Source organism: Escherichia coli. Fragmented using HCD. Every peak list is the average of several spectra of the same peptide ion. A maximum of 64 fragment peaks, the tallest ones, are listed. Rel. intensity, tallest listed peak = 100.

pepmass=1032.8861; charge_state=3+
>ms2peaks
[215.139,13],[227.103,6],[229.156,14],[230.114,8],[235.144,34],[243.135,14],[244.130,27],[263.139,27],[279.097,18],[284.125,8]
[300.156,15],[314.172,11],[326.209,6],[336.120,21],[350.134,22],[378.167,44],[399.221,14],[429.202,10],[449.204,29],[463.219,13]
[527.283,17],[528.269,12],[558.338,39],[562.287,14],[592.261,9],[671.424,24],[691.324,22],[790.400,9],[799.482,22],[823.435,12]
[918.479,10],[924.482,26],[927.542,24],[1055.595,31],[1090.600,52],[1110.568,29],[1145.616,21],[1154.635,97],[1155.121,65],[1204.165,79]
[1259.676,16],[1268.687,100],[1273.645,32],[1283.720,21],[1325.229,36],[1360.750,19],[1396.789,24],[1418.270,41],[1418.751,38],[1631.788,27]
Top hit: VYDALEVQNGNERLVLEVQQQLGGGIVR (very strong)
Modifications: none
Monoisotopic mass: 3095.6364 Da
Share of listed intensity explained: 36%
Bonds covered: 13 of 27
Organism: Escherichia coli
Order not fixed by the main ion series: V1-Y2, Q8-V15, E17-V18, G23-R28
Matched peaks: y6 558.338, y7 671.424, y8 799.482, y9 927.542, y10 1055.595, y12 1283.720, y13 1396.789, b2 263.139, b3 378.167, b4 449.204, b5 562.287, b6 691.324, b7 790.400, y21-NH3++ 1145.616, y23-NH3++ 1259.676, a2 235.144, int DAL 300.156, int ALE 314.172, int YDA 350.134, int DALE 429.202, int YDAL 463.219